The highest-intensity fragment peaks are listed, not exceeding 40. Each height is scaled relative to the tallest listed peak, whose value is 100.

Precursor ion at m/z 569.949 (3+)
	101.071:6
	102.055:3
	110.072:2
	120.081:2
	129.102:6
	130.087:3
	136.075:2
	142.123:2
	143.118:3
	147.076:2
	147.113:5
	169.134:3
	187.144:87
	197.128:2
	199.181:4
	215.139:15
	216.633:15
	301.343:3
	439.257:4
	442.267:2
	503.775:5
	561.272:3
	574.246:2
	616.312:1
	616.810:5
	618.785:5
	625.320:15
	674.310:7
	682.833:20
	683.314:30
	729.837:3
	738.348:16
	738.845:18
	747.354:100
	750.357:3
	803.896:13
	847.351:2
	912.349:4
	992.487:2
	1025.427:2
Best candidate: TLEDNEERMSRLSK (99%)
Mods: none | Chemical formula: C68H118N22O27S | Calculated mass: 1706.8257 Da | Explained intensity: 74% | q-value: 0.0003 | Protein: Glutamate decarboxylase 2 (Gad2, P48320) | Location: 515-528 | Protein's organism: Mus musculus | Observed mass: 1706.825 Da | Order not fixed by the main ion series: N5-E6, R8-S13
Fragment annotation:
- E immonium, 102.055
- y1-18, 129.102
- y1-17, 130.087
- y1, 147.113
- a2, 187.144
- b2-18, 197.128
- b2, 215.139
- y7^2, 439.257
- y8^2, 503.775
- y10-18^2, 616.312
- y10-17^2, 616.810
- y10^2, 625.320
- y11^2, 682.833
- y12-18^2, 738.348
- y12-17^2, 738.845
- y12^2, 747.354
- y13^2, 803.896

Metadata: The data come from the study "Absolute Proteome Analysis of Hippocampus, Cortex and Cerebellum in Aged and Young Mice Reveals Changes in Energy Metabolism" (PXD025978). The sample derives from Mus musculus. Conditions of this sample: strain: C57BL/10J; extract: SDS lysate, MED FASP LysC and trypsin digest. The proteins were cleaved with trypsin. Spectra were recorded on Q Exactive HF using HCD fragmentation.